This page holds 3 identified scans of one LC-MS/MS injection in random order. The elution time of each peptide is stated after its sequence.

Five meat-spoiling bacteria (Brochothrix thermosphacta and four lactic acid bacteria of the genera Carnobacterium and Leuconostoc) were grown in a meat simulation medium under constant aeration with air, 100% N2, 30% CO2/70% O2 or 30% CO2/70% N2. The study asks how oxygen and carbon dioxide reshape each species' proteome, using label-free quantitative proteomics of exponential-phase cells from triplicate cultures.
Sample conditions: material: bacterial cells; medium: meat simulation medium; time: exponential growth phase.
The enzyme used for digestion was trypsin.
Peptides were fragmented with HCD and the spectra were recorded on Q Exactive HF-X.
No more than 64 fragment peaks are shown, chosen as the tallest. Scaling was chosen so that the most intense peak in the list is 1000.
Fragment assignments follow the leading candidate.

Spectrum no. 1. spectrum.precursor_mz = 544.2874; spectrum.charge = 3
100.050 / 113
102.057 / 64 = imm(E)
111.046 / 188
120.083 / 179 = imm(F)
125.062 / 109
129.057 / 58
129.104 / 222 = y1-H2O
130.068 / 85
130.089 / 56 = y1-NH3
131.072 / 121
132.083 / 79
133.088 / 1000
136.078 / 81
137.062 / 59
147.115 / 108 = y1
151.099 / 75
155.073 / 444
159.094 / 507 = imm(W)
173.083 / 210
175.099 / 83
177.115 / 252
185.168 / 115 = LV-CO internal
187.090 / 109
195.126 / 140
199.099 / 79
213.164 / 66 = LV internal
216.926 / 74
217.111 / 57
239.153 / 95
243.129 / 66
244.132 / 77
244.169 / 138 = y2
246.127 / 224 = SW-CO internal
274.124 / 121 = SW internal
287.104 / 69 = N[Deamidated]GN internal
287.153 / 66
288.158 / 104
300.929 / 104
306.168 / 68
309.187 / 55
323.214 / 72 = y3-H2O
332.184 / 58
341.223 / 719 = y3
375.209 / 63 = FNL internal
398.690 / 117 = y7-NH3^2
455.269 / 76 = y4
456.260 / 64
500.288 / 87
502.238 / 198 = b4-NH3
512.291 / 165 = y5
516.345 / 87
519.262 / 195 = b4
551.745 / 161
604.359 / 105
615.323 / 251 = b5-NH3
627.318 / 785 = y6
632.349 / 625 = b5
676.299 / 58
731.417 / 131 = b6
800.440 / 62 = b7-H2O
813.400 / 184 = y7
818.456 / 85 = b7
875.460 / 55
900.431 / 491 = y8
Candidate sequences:
1. KEFNLVSWN[Deamidated]GNPPK [very strong, 99%]
Retention time: 46.7 min

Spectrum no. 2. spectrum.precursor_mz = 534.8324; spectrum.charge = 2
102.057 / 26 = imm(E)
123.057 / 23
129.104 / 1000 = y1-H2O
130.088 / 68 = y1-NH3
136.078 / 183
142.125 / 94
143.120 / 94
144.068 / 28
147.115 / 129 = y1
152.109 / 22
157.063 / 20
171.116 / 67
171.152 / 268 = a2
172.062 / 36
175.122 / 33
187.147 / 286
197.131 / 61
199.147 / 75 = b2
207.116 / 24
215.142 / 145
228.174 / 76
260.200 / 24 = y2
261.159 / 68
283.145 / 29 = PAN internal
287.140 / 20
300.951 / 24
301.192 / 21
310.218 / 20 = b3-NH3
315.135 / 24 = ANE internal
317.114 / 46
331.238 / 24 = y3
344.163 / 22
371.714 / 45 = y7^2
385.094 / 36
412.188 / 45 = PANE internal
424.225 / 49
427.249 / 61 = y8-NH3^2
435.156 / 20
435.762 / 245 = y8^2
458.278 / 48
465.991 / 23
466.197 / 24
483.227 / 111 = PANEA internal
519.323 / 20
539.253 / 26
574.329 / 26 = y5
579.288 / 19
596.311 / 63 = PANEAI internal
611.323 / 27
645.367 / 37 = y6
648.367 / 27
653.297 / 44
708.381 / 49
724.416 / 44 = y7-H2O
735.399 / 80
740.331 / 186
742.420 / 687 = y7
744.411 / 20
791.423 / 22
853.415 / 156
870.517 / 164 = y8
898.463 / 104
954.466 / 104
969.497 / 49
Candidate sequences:
1. VVKPANEAIK [very strong, 99%]
Retention time: 32.9 min

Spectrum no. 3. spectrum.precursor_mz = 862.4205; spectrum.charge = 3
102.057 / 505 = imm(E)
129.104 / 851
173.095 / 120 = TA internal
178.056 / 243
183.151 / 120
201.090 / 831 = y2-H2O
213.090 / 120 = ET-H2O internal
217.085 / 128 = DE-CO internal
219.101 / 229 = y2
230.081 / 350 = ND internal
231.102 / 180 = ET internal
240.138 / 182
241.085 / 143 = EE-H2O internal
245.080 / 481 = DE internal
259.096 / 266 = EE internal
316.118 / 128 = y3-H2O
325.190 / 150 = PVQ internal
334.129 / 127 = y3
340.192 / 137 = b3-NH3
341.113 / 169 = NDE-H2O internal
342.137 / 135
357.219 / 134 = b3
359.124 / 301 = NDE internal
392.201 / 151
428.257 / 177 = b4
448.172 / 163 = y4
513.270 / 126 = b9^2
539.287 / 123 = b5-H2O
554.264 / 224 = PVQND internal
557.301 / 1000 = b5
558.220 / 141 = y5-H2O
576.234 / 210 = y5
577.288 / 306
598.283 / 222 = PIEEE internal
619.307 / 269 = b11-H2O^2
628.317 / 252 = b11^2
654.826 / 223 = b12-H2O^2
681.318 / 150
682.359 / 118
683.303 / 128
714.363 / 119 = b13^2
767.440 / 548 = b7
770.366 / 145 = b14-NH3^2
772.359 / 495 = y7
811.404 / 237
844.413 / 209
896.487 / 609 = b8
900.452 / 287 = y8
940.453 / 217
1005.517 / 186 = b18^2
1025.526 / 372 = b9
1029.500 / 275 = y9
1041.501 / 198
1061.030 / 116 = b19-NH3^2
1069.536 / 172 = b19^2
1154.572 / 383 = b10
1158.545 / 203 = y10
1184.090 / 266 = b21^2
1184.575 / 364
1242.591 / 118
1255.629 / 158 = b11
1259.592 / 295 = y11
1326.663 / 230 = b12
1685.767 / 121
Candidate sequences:
1. KVEAEPIEEETATEEKPVQNDEA [very strong, 99%]
Retention time: 36.3 min